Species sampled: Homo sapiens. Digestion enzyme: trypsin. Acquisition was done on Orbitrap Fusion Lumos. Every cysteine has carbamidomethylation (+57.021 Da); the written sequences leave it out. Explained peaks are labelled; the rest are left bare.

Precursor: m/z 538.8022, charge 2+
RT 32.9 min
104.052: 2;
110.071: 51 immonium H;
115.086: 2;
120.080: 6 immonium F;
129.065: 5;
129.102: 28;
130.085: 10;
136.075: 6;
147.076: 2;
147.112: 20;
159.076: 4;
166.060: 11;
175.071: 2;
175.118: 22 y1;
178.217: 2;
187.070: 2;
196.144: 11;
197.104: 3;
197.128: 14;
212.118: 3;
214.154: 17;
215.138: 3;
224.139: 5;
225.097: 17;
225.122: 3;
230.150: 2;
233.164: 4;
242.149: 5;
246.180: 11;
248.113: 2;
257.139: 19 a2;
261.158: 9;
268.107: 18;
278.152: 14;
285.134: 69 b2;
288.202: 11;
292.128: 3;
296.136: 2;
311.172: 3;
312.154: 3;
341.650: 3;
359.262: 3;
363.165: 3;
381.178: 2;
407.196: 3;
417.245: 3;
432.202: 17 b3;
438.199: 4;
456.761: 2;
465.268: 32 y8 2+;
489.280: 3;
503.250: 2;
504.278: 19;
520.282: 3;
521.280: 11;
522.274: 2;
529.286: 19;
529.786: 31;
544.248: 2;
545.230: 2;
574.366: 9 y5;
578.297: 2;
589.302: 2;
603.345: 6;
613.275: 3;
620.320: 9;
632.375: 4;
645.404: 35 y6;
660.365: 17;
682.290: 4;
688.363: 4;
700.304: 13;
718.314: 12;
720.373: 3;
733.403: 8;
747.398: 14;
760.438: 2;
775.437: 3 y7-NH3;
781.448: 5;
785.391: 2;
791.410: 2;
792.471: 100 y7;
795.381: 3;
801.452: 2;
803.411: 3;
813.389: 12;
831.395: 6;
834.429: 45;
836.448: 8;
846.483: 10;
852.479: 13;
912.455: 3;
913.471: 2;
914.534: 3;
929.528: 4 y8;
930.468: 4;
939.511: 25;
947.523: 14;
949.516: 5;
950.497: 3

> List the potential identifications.
FHFASALKR (0.98)

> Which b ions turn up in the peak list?
b2 and b3.

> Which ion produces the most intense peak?
The peak at m/z 792.471 is assigned to y7, which represents the last 7 residues (FASALKR), charge 1+.

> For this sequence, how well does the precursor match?
The calculated m/z equals 538.8036; accordingly, the error equals -2.6 ppm.